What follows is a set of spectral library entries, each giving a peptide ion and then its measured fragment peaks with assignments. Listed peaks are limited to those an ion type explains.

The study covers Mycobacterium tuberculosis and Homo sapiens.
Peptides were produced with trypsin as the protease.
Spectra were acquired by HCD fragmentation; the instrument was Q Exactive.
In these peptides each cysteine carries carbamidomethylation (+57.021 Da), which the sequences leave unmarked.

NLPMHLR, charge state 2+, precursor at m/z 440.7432
110.071 <25%> immonium H
158.091 <5%> y1-NH3
175.118 <28%> y1
183.148 <11%> int. LP-CO
200.138 <4%> a2
201.105 <13%> int. PM-CO
211.143 <12%> int. LP
223.155 <8%> int. HL-CO
228.133 <5%> b2
229.100 <4%> int. PM
251.149 <7%> int. HL
269.104 <6%> int. MH
271.175 <3%> y2-NH3
278.654 <3%> y4(2+)
288.202 <11%> y2
327.179 <27%> y5(2+)
366.158 <16%> int. PMH
408.234 <11%> y3-NH3
425.260 <39%> y3
479.244 <6%> int. LPMH
539.273 <3%> y4-NH3
556.301 <37%> y4
636.325 <13%> y5-NH3
653.353 <100%> y5
P(correct): 99%

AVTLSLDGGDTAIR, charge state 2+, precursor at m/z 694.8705
143.117 <56%> a2
158.092 <3%> y1-NH3
171.112 <57%> b2
173.128 <17%> int. VT-CO
175.118 <27%> y1
183.113 <7%> int. VT-H2O
187.143 <51%> int. TL-CO
197.128 <4%> int. TL-H2O
201.123 <20%> int. VT
215.138 <24%> int. TL
254.149 <55%> b3-H2O
272.159 <44%> b3
284.159 <14%> int. TLS-H2O
286.175 <3%> int. TAI
288.201 <11%> y2
302.169 <9%> int. TLS
359.238 <2%> y3
367.232 <11%> b4-H2O
385.246 <3%> b4
454.262 <3%> b5-H2O
460.286 <53%> y4
472.275 <3%> b5
632.331 <9%> y6
672.332 <3%> y7-NH3
689.354 <87%> y7
787.350 <3%> y8-NH3
804.381 <80%> y8
917.464 <49%> y9
1004.497 <100%> y10
1117.582 <20%> y11
1218.621 <21%> y12
P(correct): 99%

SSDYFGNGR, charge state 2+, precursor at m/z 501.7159
112.087 <12%> immonium R-NH3
120.080 <38%> immonium F
136.075 <88%> immonium Y
147.076 <39%> a2
157.060 <39%> b2-H2O
158.092 <23%> y1-NH3
175.071 <25%> b2
175.119 <55%> y1
215.113 <10%> y2-NH3
232.139 <11%> y2
272.087 <40%> b3-H2O
290.097 <27%> b3
403.203 <74%> y4
533.247 <14%> y5-NH3
550.271 <100%> y5
713.334 <53%> y6
828.358 <38%> y7
P(correct): 99%

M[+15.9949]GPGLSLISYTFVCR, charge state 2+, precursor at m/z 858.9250
120.081 <32%> immonium F
136.075 <26%> immonium Y
155.081 <20%> int. GP
175.119 <20%> y1
183.113 <8%> int. LS-H2O
201.123 <10%> int. LS
205.064 <13%> b2
268.167 <10%> int. PGL
295.141 <9%> b4-CH4SO
318.122 <9%> y2-NH3
331.144 <13%> a4
335.146 <14%> y2
355.196 <9%> int. PGLS
359.138 <18%> b4
408.222 <30%> b5-CH4SO
434.216 <12%> y3
444.224 <23%> a5
468.280 <8%> int. PGLSL
472.220 <12%> b5
495.253 <8%> b6-CH4SO
541.247 <11%> b6-H2O
581.281 <12%> y4
682.332 <19%> y5
845.393 <18%> y6
932.427 <98%> y7
1045.512 <72%> y8
1158.593 <41%> y9
1245.626 <100%> y10
1358.708 <15%> y11
1415.736 <12%> y12
P(correct): 99%

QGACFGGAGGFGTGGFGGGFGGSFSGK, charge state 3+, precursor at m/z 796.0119
101.071 <3%> a1
120.080 <100%> immonium F
129.102 <16%> y1-H2O
130.086 <3%> y1-NH3
133.042 <7%> immonium C(cam)
147.112 <9%> y1
177.101 <10%> int. FG-CO
186.087 <3%> b2
186.122 <7%> y2-H2O
204.133 <9%> y2
205.096 <7%> int. FG
207.112 <3%> int. SF-CO
235.106 <3%> int. SF
257.124 <12%> b3
262.117 <3%> int. FGG
291.167 <12%> y3
319.137 <2%> int. GGFG
400.127 <7%> b4-NH3
438.229 <9%> y4
582.281 <10%> y6
639.306 <24%> y7
749.298 <2%> b8
762.332 <7%> y17(2+)
786.373 <9%> y8
843.399 <12%> y9
845.330 <4%> b10-H2O
863.335 <9%> b10
900.413 <15%> y10
957.430 <30%> y11
1067.427 <3%> b12
1104.491 <7%> y12
1161.529 <10%> y13
1218.540 <8%> y14
P(correct): 99%